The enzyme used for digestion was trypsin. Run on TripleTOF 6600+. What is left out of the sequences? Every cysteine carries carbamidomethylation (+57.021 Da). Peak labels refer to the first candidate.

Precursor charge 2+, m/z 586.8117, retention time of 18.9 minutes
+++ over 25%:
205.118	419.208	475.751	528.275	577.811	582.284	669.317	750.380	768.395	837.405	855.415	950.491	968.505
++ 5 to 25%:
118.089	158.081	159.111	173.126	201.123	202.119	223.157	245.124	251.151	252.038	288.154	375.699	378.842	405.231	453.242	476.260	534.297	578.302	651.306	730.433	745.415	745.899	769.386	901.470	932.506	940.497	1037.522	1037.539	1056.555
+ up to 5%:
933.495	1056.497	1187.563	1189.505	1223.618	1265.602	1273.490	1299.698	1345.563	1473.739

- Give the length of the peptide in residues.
  Its length is 11 residues.

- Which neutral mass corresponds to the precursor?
  It is 1171.609 Da, since (m/z − 1.00728) × 2 gives that value.

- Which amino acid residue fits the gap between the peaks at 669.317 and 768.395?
  Gap 99.078: valine (V), residue mass 99.068.

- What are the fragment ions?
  [(205.12, "y_2+"), (405.23, "y_4+"), (251.15, "b_2+"), (453.24, "b_4+"), (582.28, "b_5+"), (669.32, "b_6+"), (768.40, "b_7+"), (855.42, "b_8+"), (968.51, "b_9+"), (528.28, "b_10++"), (651.31, "b_6-H2O+"), (750.38, "b_7-H2O+"), (375.70, "b_7-H2O++"), (837.41, "b_8-H2O+"), (419.21, "b_8-H2O++"), (950.49, "b_9-H2O+"), (475.75, "b_9-H2O++"), (1037.52, "b_10-H2O+"), (223.16, "a_2+"), (577.81, "precursor-H2O++"), (578.30, "precursor-NH3++"), (173.13, "SL-CO internal"), (201.12, "SL internal"), (288.15, "SLS internal")]

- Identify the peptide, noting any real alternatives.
  HITTESVSLSV [almost certain]

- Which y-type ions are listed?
  y2 and y4.

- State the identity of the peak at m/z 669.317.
  The ion b_6+ gives the peak at m/z 669.317; it corresponds to the first 6 residues (HITTES), charge 1+.

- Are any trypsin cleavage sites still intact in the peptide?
  No, none.